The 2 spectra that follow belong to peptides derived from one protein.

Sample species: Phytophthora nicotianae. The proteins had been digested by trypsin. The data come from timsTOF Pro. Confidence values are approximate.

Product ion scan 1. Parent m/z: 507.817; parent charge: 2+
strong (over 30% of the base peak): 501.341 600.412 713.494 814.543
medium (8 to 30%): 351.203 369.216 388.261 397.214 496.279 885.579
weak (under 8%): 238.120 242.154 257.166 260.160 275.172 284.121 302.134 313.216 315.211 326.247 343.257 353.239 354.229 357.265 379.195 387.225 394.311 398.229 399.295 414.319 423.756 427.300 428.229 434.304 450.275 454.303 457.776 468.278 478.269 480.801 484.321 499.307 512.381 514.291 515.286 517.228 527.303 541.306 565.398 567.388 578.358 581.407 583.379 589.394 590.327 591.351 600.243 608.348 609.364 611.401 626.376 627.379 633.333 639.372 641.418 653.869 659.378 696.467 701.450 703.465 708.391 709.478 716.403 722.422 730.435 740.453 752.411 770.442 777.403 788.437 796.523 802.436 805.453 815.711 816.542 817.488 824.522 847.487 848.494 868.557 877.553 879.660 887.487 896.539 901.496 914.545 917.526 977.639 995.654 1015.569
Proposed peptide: EATLVLLQK
Match confidence: secure
Other contenders: -
Annotated peaks: 275.17 (y2), 388.26 (y3), 501.34 (y4), 600.41 (y5), 713.49 (y6), 814.54 (y7), 885.58 (y8), 302.13 (b3), 514.29 (b5), 627.38 (b6), 740.45 (b7), 484.32 (y4-17), 583.38 (y5-17), 696.47 (y6-17), 796.52 (y7-18), 868.56 (y8-17), 284.12 (b3-18), 397.21 (b4-18), 496.28 (b5-18), 609.36 (b6-18), 499.31 (parent-17(2+)), 326.25 (LVL internal), 454.30 (VLLQ internal)

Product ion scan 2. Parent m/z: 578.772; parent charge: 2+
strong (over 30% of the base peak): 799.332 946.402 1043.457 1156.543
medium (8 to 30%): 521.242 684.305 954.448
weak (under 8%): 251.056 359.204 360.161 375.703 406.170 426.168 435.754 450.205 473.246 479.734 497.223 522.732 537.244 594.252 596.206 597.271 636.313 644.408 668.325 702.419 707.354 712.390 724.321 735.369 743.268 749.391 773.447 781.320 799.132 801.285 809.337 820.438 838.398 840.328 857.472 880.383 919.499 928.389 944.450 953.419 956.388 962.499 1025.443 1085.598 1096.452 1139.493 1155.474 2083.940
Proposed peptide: LPFDYAMDGK
Match confidence: secure
Other contenders: -
Annotated peaks: 450.21 (y4), 521.24 (y5), 684.31 (y6), 799.33 (y7), 946.40 (y8), 1043.46 (y9), 473.25 (b4), 636.31 (b5), 707.35 (b6), 838.40 (b7), 953.42 (b8), 781.32 (y7-18), 928.39 (y8-18), 1025.44 (y9-18), 1156.54 (parent), 360.16 (PFD internal), 426.17 (FDY internal)

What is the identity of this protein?
Ankyrin-2 (AM587_10008838, W2ISL3).

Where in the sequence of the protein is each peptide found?
EATLVLLQK (84-92), LPFDYAMDGK (138-147).

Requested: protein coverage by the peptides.
11% of the sequence (19 out of 171 residues).